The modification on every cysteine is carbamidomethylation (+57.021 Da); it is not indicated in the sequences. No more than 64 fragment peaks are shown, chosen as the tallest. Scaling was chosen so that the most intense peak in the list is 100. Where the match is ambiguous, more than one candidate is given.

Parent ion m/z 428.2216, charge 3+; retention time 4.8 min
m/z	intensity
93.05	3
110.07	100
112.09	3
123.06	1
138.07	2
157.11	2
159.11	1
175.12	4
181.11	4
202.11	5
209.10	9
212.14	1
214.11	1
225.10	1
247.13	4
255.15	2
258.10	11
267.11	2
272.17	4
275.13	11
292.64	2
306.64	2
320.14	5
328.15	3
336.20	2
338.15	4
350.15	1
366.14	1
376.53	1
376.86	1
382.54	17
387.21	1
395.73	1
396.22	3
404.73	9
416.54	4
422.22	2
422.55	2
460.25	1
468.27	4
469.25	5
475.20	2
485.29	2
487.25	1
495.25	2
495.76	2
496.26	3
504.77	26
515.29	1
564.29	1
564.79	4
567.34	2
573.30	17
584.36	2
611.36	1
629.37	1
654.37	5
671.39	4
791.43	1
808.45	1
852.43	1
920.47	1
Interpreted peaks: H immonium (110.07), R-NH3 immonium (112.09), b2²⁺ (138.07), y1-H2O (157.11), y1 (175.12), internal HA-CO (181.11), internal HA (209.10), internal HS (225.10), a2 (247.13), y2-NH3 (255.15), internal EH (267.11), y2 (272.17), b2 (275.13), b5²⁺ (306.64), internal HAE-H2O (320.14), b3-H2O (328.15), y6²⁺ (336.20), internal HAE (338.15), b6²⁺ (350.15), y10³⁺ (382.54), y7-H2O²⁺ (395.73), y7-NH3²⁺ (396.22), y7²⁺ (404.73), parent-H2O³⁺ (422.22), parent-NH3³⁺ (422.55), y8-H2O²⁺ (460.25), y4-NH3 (468.27), y8²⁺ (469.25), b4 (475.20), y4 (485.29), y9-H2O²⁺ (495.76), y9-NH3²⁺ (496.26), y9²⁺ (504.77), y10-H2O²⁺ (564.29), y10-NH3²⁺ (564.79), y5-NH3 (567.34), y10²⁺ (573.30), y5 (584.36), y6-NH3 (654.37), y6 (671.39), y7-NH3 (791.43), y7 (808.45), y8-NH3 (920.47)
Plausible peptides:
1) HHAEHSVGRPR	firm
PTMs: none; Explained intensity: 87%; Precursor neutral mass: 1281.643 Da

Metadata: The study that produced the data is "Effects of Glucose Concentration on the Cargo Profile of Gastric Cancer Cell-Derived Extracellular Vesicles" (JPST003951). The sample originates from Mus musculus. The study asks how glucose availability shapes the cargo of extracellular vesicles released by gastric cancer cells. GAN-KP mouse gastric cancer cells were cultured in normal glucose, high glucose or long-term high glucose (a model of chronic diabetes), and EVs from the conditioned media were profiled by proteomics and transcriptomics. Experimental condition: strain: GAN-KP gastric cancer cells; material: extracellular vesicles from conditioned medium. Digestion: trypsin. The measurements were made on Q Exactive.